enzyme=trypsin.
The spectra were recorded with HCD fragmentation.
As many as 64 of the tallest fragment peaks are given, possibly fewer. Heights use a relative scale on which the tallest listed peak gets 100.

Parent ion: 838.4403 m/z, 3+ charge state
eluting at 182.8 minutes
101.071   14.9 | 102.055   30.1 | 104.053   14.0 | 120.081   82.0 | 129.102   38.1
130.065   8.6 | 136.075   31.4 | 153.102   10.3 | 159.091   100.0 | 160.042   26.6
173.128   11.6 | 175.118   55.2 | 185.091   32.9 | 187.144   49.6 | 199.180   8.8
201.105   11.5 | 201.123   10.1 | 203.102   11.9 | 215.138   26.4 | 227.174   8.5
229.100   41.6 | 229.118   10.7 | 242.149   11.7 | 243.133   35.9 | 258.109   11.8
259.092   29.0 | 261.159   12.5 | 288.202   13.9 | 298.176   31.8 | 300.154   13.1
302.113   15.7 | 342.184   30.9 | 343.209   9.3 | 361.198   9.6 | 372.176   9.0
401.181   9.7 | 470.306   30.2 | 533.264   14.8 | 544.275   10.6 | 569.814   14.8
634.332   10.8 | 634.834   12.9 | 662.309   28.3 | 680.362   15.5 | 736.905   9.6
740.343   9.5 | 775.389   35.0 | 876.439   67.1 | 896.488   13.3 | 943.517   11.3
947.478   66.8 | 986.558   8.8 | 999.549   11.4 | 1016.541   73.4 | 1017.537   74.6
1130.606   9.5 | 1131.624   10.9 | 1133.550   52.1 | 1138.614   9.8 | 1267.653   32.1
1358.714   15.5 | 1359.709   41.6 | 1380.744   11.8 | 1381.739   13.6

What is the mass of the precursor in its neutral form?
First m/z − 1.00728, then × 3: 2512.299 Da.

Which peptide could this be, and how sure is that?
RANLLQAEIEELWATLEQTER, 99%

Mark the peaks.
imm(Q) 101.071; imm(E) 102.055; imm(W) 159.091; y1 175.118; b3 342.184; int EIE 372.176; y4 533.264; b10(2+) 569.814; b11(2+) 634.332; b11(2+) 13C 634.834; y5 662.309; y6 775.389; y7 876.439; b8 896.488; y8 947.478; y9 1133.550; b10 1138.614; b11 1267.653; b12 1380.744; b12 13C 1381.739

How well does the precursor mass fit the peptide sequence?
The calculated value is m/z 838.4380, and the resulting error is +2.7 ppm.

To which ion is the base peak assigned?
mz=159.091; ion=imm(W); description=the immonium ion of tryptophan

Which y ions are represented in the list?
y1, y4, y5, y6, y7, y8 and y9.

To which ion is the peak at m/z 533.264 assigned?
The peak at m/z 533.264 comes from y4, that is, the last 4 residues (QTER), charge 1+.